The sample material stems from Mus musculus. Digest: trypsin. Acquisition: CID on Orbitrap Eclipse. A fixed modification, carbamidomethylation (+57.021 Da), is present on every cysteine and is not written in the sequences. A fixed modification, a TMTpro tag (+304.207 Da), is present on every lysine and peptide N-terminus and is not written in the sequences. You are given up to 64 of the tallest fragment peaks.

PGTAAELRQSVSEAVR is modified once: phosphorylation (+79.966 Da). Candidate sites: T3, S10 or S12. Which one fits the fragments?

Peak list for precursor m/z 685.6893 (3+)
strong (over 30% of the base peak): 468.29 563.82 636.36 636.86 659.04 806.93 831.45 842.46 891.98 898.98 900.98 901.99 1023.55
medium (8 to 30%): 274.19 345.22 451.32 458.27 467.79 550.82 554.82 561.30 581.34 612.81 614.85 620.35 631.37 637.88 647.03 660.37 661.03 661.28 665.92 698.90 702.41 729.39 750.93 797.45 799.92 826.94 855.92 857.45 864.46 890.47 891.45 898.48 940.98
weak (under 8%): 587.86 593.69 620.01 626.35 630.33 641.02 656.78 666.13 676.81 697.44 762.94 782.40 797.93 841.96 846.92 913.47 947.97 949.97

S10 bears the modification, and the peptide is PGTAAELRQS(+79.97)VSEAVR. The modification must be on S10, not on S12, to fit y5 at 561.30 and y6 at 660.37. The ion evidence from b8(2+) at 550.82, y10(2+) at 612.81 and b6 at 831.45 matches a modified S10 and not a modification on T3.

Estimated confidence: 99%
Peaks accounted for: y2 = 274.19 | y3 = 345.22 | b8(2+) = 550.82 | y5 = 561.30 | y10-H3PO4(2+) = 563.82 | y10(2+) = 612.81 | b9(2+) = 614.85 | b4 = 631.37 | y6 = 660.37 | b11-H3PO4(2+) = 698.90 | b5 = 702.41 | y7-H3PO4 = 729.39 | b12-H2O(2+) = 782.40 | b13-H3PO4(2+) = 806.93 | b6 = 831.45 | b14-H3PO4(2+) = 842.46 | b13-H2O(2+) = 846.92 | b13(2+) = 855.92 | y8-H3PO4 = 857.45 | b15-H3PO4(2+) = 891.98 | b15(2+) = 940.98